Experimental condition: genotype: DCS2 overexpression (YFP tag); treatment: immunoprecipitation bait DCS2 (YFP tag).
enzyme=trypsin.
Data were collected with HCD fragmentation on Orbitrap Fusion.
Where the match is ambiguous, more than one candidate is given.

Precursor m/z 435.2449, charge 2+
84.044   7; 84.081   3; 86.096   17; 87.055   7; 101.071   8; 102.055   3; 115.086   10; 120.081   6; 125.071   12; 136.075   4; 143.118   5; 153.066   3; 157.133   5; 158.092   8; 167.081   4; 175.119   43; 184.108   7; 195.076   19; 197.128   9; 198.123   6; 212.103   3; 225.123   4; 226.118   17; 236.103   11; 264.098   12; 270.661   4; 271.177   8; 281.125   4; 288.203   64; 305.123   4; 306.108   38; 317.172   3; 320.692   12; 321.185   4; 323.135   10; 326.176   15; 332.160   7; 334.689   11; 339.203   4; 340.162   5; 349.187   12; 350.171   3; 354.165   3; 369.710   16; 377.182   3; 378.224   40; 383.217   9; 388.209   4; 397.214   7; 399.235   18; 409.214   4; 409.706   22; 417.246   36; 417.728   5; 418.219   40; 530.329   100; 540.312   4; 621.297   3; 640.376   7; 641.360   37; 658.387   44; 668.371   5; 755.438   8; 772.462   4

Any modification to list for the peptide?
No.

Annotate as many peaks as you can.
175.119 = y1, 288.203 = y2, 417.246 = y3, 530.329 = y4, 658.387 = y5, 755.438 = y6, 378.224 = y6++, 212.103 = b2, 340.162 = b3, 158.092 = y1-NH3, 271.177 = y2-NH3, 399.235 = y3-H2O, 640.376 = y5-H2O, 641.360 = y5-NH3, 320.692 = y5-H2O++, 321.185 = y5-NH3++, 369.710 = y6-NH3++, 195.076 = b2-NH3, 323.135 = b3-NH3, 87.055 = a1, 184.108 = a2, 198.123 = int PQ-CO, 226.118 = int PQ, 339.203 = int PQL, 84.044 = imm E-H2O, 86.096 = imm L/I, 101.071 = imm Q, 102.055 = imm E

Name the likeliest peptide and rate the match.
NPQLELR (secure)